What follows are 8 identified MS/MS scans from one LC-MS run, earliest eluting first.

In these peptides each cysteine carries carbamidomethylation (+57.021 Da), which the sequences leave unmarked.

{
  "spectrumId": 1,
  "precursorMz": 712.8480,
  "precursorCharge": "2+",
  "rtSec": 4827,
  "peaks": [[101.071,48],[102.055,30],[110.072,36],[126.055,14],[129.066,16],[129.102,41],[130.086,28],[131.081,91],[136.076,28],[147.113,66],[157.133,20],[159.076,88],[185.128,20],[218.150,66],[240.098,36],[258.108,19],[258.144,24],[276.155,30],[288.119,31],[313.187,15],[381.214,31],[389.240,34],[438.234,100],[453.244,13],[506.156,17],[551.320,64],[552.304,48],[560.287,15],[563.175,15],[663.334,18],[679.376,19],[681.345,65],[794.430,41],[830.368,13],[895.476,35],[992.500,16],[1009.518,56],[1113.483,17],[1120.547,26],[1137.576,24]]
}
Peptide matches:
1) SAEQNTIEYLEK, probability 99%
Modifications: none | Formula: C61H97N15O24 | Precursor error: -1.2 ppm | Matched intensity: 66% | Order not fixed by the main ion series: S1-A2
Ions assigned: 101.071 = imm(Q), 102.055 = imm(E), 129.102 = y1-H2O, 130.086 = y1-NH3, 131.081 = a2, 136.076 = imm(Y), 147.113 = y1, 159.076 = b2, 240.098 = EQ-H2O internal, 258.108 = EQ internal, 258.144 = y2-H2O, 276.155 = y2, 288.119 = b3, 389.240 = y3, 552.304 = y4, 560.287 = y9-H2O++, 663.334 = y5-H2O, 681.345 = y5, 794.430 = y6, 895.476 = y7, 992.500 = y8-NH3, 1009.518 = y8, 1120.547 = y9-NH3, 1137.576 = y9

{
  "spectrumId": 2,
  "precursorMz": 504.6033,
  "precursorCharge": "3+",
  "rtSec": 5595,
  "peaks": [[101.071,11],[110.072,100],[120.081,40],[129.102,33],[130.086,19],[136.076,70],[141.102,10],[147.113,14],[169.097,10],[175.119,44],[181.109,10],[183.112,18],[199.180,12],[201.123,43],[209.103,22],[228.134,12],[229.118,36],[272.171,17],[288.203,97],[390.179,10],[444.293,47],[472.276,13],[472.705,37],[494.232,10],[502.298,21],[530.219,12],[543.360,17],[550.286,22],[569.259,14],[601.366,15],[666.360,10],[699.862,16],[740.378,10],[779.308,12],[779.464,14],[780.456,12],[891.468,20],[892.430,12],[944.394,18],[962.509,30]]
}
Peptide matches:
1) LDLAHACSTVGLVR, probability 99%
Modifications: only the fixed ones | Formula: C64H110N20O20S | Precursor error: -3.0 ppm | Matched intensity: 38% | Species: Aedes aegypti | Order not fixed by the main ion series: L3-A4, C7-T9, G11-V13
Ions assigned: 110.072 = imm(H), 175.119 = y1, 201.123 = a2, 229.118 = b2, 444.293 = y4, 543.360 = y5, 550.286 = y10++, 699.862 = y13++, 891.468 = y8, 962.509 = y9

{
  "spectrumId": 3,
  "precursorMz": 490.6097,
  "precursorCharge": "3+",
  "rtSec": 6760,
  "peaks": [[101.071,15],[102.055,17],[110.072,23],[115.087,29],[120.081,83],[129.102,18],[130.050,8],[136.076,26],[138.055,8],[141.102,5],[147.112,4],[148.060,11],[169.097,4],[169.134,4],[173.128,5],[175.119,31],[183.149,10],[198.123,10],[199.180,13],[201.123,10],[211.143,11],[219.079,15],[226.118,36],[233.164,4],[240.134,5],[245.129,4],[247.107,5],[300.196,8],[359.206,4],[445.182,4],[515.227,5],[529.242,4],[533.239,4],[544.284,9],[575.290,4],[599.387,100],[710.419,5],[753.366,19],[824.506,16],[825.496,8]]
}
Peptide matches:
1) AM[Oxidation]AGVSLPQPLTIR, probability 90%
Modifications: oxidation on M2 | Formula: C64H112N18O19S | Precursor error: +0.1 ppm | Matched intensity: 39% | Species: Aedes aegypti | Order not fixed by the main ion series: A1-M2, A3-S6, P8-Q9, P10-I13
Ions assigned: 101.071 = imm(Q), 175.119 = y1, 219.079 = b2, 226.118 = b3-CH4SO, 300.196 = y5++, 515.227 = b6-H2O, 533.239 = b6, 599.387 = y5, 710.419 = y6-NH3, 824.506 = y7

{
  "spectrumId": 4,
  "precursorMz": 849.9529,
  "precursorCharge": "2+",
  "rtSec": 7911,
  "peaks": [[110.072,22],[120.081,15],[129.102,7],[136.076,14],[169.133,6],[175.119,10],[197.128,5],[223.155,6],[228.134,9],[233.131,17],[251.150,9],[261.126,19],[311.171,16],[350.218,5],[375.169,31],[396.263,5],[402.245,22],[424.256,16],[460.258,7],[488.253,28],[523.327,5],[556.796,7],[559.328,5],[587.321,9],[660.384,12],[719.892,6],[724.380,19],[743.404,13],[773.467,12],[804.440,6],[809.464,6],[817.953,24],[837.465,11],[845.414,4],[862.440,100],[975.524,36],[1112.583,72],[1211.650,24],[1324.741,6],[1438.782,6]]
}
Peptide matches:
1) M[Oxidation]INLVHLPTFDNLR, probability 99%
Modifications: oxidation on M1 | Formula: C76H123N21O21S | Precursor error: -0.6 ppm | Matched intensity: 92% | Species: Aedes aegypti | Order not fixed by the main ion series: M1-I2, P8-D11, N12-L13
Ions assigned: 110.072 = imm(H), 120.081 = imm(F), 175.119 = y1, 197.128 = b2-CH4SO, 223.155 = HL-CO internal, 228.134 = IN internal, 233.131 = a2, 251.150 = HL internal, 261.126 = b2, 311.171 = b3-CH4SO, 350.218 = LVH internal, 375.169 = b3, 402.245 = y3, 424.256 = b4-CH4SO, 460.258 = a4, 488.253 = b4, 523.327 = b5-CH4SO, 556.796 = y9++, 559.328 = a5, 587.321 = b5, 660.384 = b6-CH4SO, 719.892 = y12++, 724.380 = b6, 773.467 = b7-CH4SO, 809.464 = a7, 817.953 = precursor-CH4SO++, 837.465 = b7, 845.414 = y7-NH3, 862.440 = y7, 975.524 = y8, 1112.583 = y9, 1211.650 = y10, 1324.741 = y11, 1438.782 = y12

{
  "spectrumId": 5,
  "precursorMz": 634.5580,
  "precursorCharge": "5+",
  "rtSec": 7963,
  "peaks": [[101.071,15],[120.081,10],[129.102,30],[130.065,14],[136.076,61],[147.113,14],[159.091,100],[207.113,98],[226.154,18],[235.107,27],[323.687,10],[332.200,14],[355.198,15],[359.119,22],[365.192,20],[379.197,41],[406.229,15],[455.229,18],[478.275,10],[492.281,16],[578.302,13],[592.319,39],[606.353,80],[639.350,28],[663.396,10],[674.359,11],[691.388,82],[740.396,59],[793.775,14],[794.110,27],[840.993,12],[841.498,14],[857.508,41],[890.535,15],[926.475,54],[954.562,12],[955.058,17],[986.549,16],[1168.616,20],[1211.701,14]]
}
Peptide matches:
1) INHINVVDDQLQVLLKDPKEPQLITGTK, probability 90%
Modifications: none | Formula: C141H238N38O44 | Precursor error: -0.6 ppm | Matched intensity: 48% | Order not fixed by the main ion series: I1-H3, D8-L11, L14-D17, P18-K19, P21-I24, T25-T27
Ions assigned: 101.071 = imm(Q), 129.102 = y1-H2O, 147.113 = y1, 355.198 = PKE internal, 359.119 = DDQ internal, 365.192 = b3, 406.229 = y4, 478.275 = b4, 592.319 = b5, 606.353 = y11++, 663.396 = a6, 674.359 = b6-NH3, 691.388 = b6, 793.775 = y21+++, 794.110 = y21+++ 13C, 840.993 = y15++, 841.498 = y15++ 13C, 857.508 = y8, 890.535 = y16++, 954.562 = y17++, 955.058 = y17++ 13C, 986.549 = y9, 1211.701 = y11

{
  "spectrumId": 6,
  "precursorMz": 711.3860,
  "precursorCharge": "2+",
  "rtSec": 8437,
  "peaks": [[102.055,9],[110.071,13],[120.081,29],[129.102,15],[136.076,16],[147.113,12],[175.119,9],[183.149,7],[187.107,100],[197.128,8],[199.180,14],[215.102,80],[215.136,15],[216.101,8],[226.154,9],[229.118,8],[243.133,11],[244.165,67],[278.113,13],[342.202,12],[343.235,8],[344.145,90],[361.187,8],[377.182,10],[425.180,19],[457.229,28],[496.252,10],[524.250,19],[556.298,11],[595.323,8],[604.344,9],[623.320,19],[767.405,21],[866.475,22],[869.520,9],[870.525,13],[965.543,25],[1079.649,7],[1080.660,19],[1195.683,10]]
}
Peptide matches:
1) DVEIVVYNFVPK, probability 99%
Modifications: none | Formula: C68H104N14O19 | Precursor error: -1.9 ppm | Matched intensity: 82% | Order not fixed by the main ion series: D1-V2, N8-F9
Ions assigned: 102.055 = imm(E), 120.081 = imm(F), 129.102 = y1-H2O, 136.076 = imm(Y), 147.113 = y1, 187.107 = a2, 197.128 = VP internal, 215.102 = b2, 215.136 = EI-CO internal, 226.154 = y2-H2O, 229.118 = VE internal, 243.133 = EI internal, 244.165 = y2, 278.113 = YN internal, 342.202 = VEI internal, 343.235 = y3, 344.145 = b3, 361.187 = NFV internal, 377.182 = VYN internal, 425.180 = YNF internal, 457.229 = b4, 524.250 = VYNF internal, 556.298 = b5, 604.344 = y5, 767.405 = y6, 866.475 = y7, 965.543 = y8

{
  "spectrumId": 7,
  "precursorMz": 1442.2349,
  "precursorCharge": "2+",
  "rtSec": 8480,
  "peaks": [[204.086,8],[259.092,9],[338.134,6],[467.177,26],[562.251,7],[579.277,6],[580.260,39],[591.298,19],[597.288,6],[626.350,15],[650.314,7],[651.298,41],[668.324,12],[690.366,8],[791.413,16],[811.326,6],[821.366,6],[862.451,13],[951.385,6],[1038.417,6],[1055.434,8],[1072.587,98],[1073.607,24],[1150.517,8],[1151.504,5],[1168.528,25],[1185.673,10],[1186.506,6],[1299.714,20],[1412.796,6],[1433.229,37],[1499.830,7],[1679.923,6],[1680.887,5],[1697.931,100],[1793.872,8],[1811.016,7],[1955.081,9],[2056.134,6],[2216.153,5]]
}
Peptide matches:
1) QPEELACTGSIPTSINIPLATVSDELK, probability 99%
Modifications: only the fixed ones | Formula: C124H207N31O45S | Precursor error: -1.1 ppm | Matched intensity: 86% | Species: Aedes aegypti | Order not fixed by the main ion series: Q1-L5, C7-T8, G9-S10, P12-T13, P18-L19, S23-K27
Ions assigned: 259.092 = EE internal, 338.134 = b3-NH3, 467.177 = b4-NH3, 579.277 = b5-H2O, 580.260 = b5-NH3, 591.298 = y5, 597.288 = b5, 626.350 = PTSINI internal, 650.314 = b6-H2O, 651.298 = b6-NH3, 668.324 = b6, 690.366 = y6, 791.413 = y7, 811.326 = b7-NH3, 862.451 = y8, 1072.587 = y10, 1168.528 = b11-H2O, 1185.673 = y11, 1299.714 = y12, 1412.796 = y13, 1433.229 = precursor-H2O++, 1499.830 = y14, 1679.923 = y16-H2O, 1697.931 = y16, 1793.872 = b17-H2O, 1811.016 = y17, 1955.081 = y19, 2216.153 = y21

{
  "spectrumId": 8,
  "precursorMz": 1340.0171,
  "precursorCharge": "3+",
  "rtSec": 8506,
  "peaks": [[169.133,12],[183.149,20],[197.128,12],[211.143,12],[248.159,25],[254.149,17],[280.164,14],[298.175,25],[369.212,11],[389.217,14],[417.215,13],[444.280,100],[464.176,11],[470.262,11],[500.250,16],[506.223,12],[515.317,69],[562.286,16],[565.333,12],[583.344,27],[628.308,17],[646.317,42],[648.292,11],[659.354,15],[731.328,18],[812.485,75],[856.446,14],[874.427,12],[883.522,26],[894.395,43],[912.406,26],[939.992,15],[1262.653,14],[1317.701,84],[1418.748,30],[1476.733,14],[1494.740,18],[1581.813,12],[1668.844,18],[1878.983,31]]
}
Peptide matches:
1) FGGSDLATYPGTTLLPVGYTQPISYTPSSYAPTVAPVTK, probability 90%
Modifications: none | Formula: C186H281N41O58 | Precursor error: -0.1 ppm | Matched intensity: 93% | Species: Aedes aegypti | Order not fixed by the main ion series: F1-D5, L6-A7, T8-Y9, P10-L15, P16-Q21, P22-I23, P27-Y30, P32-V34, P36-V37, T38-K39
Ions assigned: 169.133 = PV-CO internal, 183.149 = LP-CO internal, 197.128 = PV internal, 211.143 = LP internal, 248.159 = y2, 254.149 = PVG internal, 280.164 = PIS-H2O internal, 298.175 = PIS internal, 369.212 = APTV internal, 417.215 = PVGY internal, 444.280 = y4, 464.176 = b5, 470.262 = PGTTL internal, 506.223 = PSSYA internal, 515.317 = y5, 562.286 = PISYT internal, 565.333 = PTVAPV internal, 583.344 = PGTTLL internal, 646.317 = PVGYTQ internal, 648.292 = b7, 659.354 = y13++, 731.328 = b8-H2O, 812.485 = y8, 883.522 = y9, 894.395 = b9-H2O, 912.406 = b9, 939.992 = y18++, 1262.653 = y24++, 1317.701 = y13, 1418.748 = y14, 1476.733 = b15-H2O, 1494.740 = b15, 1581.813 = y15, 1668.844 = y16, 1878.983 = y18

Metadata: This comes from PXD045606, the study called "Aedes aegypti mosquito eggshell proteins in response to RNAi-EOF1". In terms of species, the sample is from Aedes aegypti aegypti. Aedes aegypti females were injected with dsRNA against eggshell organizing factor 1 (EOF1) or a firefly luciferase control, then blood fed. Eggshells from mature follicles were isolated and their proteins compared by proteomics to find proteins changed by EOF1 knockdown. Sample details: material: eggshell from mature ovarian follicles; extract: 6 M guanidine hydrochloride extraction, gel band; time: 4 days after blood meal. The protease used was trypsin. Recorded on Q Exactive Plus.